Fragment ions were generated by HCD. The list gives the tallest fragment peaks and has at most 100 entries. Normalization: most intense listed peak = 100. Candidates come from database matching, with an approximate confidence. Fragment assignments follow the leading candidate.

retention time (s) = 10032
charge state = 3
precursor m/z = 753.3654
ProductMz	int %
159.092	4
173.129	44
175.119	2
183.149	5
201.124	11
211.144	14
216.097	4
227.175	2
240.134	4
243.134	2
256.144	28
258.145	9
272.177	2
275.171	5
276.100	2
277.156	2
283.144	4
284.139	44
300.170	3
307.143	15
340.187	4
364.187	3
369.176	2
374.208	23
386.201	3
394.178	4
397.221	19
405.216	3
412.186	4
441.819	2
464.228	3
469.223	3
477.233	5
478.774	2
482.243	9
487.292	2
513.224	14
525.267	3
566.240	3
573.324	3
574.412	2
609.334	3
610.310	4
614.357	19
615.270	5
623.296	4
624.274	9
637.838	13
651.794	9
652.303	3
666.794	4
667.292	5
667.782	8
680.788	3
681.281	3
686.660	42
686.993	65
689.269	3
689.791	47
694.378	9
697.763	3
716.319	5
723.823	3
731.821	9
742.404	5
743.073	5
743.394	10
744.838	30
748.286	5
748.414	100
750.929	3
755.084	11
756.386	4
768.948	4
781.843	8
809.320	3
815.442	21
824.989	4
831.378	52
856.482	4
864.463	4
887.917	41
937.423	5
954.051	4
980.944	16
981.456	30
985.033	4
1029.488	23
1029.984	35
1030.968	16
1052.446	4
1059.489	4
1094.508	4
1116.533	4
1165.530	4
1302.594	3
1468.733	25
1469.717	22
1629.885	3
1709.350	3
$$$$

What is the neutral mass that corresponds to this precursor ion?
(m/z − 1.00728) × 3 = 2257.074 Da.

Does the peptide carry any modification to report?
Yes. Modification list: carbamidomethylation on C15 and carbamidomethylation on C17.

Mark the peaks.
imm. W (159.092), a2 (173.129), b2 (201.124), y2 (307.143), int(LPW) (397.221), y7++ (469.223), y4 (566.240), y10++ (651.794), y16+++ (686.660), y16+++ M+1 (686.993), y11++ (716.319), y12++ (781.843), y6 (809.320), y13++ (831.378), y14++ (887.917), y7 (937.423), y15++ (980.944), y16++ (1029.488), y16++ M+1 (1029.984), y8 (1052.446), y9 (1165.530), y10 (1302.594)

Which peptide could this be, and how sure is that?
SLPWLVMEHLDKNEC[+57.0215]VC[+57.0215]K
Certainty: 0.99